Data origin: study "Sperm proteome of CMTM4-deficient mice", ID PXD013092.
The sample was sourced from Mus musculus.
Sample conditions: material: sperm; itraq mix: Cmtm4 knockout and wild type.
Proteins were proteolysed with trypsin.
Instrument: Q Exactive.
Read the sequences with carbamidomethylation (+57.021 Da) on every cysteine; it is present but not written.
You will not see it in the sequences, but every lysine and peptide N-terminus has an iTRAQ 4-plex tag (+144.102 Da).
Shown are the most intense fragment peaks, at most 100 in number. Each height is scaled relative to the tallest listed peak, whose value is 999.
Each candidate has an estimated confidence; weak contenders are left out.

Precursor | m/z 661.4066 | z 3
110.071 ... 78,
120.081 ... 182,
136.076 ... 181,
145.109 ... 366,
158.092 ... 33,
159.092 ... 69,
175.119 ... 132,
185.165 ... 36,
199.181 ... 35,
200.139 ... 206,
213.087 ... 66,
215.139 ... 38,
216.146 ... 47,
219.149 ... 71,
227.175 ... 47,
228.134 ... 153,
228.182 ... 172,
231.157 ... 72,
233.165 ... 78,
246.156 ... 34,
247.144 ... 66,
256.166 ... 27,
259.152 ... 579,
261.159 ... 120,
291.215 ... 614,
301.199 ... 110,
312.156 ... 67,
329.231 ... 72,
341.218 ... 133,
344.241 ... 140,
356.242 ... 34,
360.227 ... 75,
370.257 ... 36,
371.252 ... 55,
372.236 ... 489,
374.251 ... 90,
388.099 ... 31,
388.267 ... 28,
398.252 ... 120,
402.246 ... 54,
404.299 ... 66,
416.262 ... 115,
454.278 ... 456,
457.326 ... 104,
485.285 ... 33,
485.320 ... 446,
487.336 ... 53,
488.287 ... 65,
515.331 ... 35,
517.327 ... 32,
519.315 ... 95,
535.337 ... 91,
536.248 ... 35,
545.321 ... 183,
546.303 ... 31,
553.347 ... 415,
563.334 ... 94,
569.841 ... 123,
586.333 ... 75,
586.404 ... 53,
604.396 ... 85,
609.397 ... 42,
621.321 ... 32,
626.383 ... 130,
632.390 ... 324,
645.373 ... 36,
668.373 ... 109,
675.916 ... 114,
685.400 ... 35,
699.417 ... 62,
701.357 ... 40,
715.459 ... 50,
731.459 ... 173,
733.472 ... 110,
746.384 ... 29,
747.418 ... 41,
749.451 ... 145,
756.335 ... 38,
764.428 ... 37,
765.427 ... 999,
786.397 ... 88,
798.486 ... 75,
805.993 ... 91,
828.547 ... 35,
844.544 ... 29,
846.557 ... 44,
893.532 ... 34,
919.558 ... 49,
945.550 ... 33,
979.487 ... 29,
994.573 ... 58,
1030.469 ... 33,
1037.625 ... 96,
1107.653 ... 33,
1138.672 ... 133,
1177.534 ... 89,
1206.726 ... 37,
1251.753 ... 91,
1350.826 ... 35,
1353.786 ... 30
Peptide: NILFVITKPDVYK
How sure: confident, 99%
PTMs: only the fixed ones | Bond coverage: 12 of 12 | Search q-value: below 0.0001 | Protein match: Nascent polypeptide-associated complex subunit alpha (Naca, Q60817) | Residues: 101-113 | Order taken from the database: none
Assigned peaks:
ion	m/z
imm F	120.08
imm Y	136.08
cleaved tag	145.11
IL-CO internal	199.18
PD internal	213.09
IT internal	215.14
FV-CO internal	219.15
IL internal	227.18
a1	231.16
LF-CO internal	233.17
FV internal	247.14
b1	259.15
LF internal	261.16
y1	291.22
PDV internal	312.16
a2	344.24
TK-H2O internal	356.24
LFV internal	360.23
KP internal	370.26
b2	372.24
TK internal	374.25
y2	454.28
a3	457.33
KPD internal	485.29
b3	485.32
ITK internal	487.34
y6^2+	519.32
y3-H2O	535.34
y3	553.35
y7^2+	569.84
TKPD internal	586.33
VITK internal	586.40
a4	604.40
b8^2+	609.40
y8^2+	626.38
b4	632.39
y4	668.37
y9^2+	675.92
b5	731.46
y5-H2O	747.42
y10^2+	749.45
y5	765.43
y11^2+	805.99
b6	844.54
y6	1037.63
y7	1138.67
y8	1251.75
y9	1350.83